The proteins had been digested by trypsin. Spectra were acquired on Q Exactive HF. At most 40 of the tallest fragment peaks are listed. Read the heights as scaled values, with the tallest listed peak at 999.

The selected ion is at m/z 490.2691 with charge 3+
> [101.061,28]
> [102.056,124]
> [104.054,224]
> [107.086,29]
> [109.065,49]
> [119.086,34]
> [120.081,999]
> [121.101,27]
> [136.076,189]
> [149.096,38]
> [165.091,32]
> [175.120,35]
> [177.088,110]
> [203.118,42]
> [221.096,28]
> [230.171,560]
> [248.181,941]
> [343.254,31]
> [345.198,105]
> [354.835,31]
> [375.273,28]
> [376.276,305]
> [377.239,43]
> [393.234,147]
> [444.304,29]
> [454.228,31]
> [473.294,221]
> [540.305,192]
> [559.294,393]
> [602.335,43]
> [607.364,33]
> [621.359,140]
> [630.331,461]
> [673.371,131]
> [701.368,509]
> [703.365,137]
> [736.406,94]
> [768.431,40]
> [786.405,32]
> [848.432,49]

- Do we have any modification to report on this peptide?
  Yes. Modification entry: a TMT 6/10/11-plex tag on the N-terminus and a TMT 6/10/11-plex tag on K9.

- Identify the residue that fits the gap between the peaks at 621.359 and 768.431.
  Between the peaks lies a gap of 147.072, matching phenylalanine (F), for which the residue mass is 147.068.

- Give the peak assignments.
  104.054 (immonium M), 120.081 (immonium F), 230.171 (whole tag), 345.198 (b1), 376.276 (y1), 473.294 (y2-NH3), 559.294 (b3), 602.335 (a4), 621.359 (y3), 630.331 (b4), 673.371 (a5), 701.368 (b5), 768.431 (y4), 848.432 (b6)

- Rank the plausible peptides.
  [+229.1629]-DVDAAFMNK[+229.1629] - secure, 99%